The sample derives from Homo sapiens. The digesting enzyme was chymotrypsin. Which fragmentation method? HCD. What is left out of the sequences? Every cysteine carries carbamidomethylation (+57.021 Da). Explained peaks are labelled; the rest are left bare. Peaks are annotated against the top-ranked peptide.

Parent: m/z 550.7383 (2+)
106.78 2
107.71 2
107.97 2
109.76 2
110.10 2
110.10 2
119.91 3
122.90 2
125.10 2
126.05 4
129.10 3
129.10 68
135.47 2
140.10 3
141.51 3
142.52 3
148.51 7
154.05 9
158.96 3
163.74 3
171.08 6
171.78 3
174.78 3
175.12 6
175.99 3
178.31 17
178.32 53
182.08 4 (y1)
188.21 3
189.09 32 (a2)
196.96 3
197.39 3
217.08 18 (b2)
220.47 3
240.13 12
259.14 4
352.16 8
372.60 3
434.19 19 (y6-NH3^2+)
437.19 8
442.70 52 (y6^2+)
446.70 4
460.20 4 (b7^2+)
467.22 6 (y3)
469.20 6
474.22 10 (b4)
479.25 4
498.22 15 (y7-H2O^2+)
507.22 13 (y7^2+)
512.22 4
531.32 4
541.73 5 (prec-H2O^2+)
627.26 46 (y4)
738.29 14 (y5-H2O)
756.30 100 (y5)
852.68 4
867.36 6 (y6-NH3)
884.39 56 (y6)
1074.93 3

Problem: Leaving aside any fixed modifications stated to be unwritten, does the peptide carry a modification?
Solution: Modifications to report: none.

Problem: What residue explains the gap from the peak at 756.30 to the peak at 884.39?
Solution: The distance between the peaks is 128.09, which fits the residue mass of lysine (K), 128.09.

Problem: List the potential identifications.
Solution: SEKECREY
Conf.: 99%
Close rivals: none in contention

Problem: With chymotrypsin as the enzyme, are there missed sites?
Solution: No, none.

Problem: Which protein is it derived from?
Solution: Protein AMBP (AMBP, P02760), residues 329 to 336.